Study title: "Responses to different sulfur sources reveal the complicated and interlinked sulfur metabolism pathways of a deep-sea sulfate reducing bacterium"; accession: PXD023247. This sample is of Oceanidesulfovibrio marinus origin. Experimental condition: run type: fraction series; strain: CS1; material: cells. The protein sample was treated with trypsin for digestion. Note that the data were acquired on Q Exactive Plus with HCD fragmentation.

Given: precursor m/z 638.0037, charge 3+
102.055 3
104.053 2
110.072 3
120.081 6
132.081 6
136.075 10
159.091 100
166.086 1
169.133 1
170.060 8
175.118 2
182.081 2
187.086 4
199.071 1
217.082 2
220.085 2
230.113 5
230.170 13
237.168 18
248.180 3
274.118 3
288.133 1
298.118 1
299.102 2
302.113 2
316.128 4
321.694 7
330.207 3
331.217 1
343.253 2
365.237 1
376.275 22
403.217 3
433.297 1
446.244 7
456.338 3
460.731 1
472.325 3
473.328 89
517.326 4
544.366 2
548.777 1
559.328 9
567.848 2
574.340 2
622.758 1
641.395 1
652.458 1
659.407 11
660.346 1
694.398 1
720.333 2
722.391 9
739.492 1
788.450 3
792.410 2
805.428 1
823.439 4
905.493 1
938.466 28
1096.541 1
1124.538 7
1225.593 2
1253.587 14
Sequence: [+229.1629]-TDLYTDWEWPK[+229.1629] (near certain)
Formula: C85[13C]8H132N16[15N]2O25 | Calculated mass: 1910.9820 Da | Mass error: +3.8 ppm | Backbone bonds with an ion: 10 of 10 | Observed mass: 1910.989 Da
Annotated peaks: {"imm E": 102.055, "imm Y": 136.075, "imm W": 159.091, "int. TD-18": 199.071, "int. TD": 217.082, "intact tag": 230.170, "y(2)^2+": 237.168, "int. DW-28": 274.118, "int. WE-28": 288.133, "int. WE-18": 298.118, "int. DW": 302.113, "int. WE": 316.128, "y(3)-17^2+": 321.694, "y(3)^2+": 330.207, "b(1)": 331.217, "y(1)": 376.275, "b(2)": 446.244, "y(2)": 473.328, "b(3)": 559.328, "y(3)-18": 641.395, "y(3)": 659.407, "a(4)": 694.398, "b(4)": 722.391, "y(4)": 788.450, "b(5)-18": 805.428, "b(5)": 823.439, "b(6)": 938.466, "b(7)": 1124.538, "a(8)": 1225.593, "b(8)": 1253.587}